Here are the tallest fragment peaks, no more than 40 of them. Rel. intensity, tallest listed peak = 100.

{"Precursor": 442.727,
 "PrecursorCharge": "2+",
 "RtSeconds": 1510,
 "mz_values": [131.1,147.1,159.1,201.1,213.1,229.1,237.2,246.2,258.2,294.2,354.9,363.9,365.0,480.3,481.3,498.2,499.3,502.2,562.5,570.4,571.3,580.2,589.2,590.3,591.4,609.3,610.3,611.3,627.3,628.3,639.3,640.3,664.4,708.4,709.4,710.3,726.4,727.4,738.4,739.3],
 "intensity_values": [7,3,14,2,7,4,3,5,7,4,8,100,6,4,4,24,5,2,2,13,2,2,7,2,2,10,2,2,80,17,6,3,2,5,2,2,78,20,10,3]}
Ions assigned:
y1 147.1
y2 246.2
y4 498.2
y5 627.3
y6 726.4
y6++ 363.9
b2 159.1
b3 258.2
b5 502.2
b6 639.3
b7 738.4
y2-NH3 229.1
y4-H2O 480.3
y5-H2O 609.3
y6-H2O 708.4
y6-H2O++ 354.9
a2 131.1
y4 M+1 499.3
y5 M+1 628.3
b6 M+1 640.3
y6 M+1 727.4
b7 M+1 739.3
Top hit: SAVEDHVK (high)
Modified residues: none | Elemental formula: C37H61N11O14 | Calculated monoisotopic mass: 883.4399 Da | Share of listed intensity explained: 87% | Bonds covered: 6 of 7 | Protein: Uncharacterized protein (B9G79_17260, A0A1Z3NDP9) | Measured neutral mass: 883.439 Da | Order not fixed by the main ion series: S1-A2

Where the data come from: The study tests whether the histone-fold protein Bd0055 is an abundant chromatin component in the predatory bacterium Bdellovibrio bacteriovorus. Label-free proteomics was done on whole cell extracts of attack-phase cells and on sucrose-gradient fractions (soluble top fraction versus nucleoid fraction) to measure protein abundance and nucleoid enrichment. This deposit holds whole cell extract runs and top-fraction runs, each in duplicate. Experimental condition: organism: Bdellovibrio bacteriovorus; material: cells; extract: sucrose gradient top fraction (soluble cytosolic proteins); method: LTQ Orbitrap Velos, CID, 120 min stepped gradient. For digestion, trypsin was used. MS2 fragmentation method: CID. The fragment scans are low resolution (about ±0.5 m/z).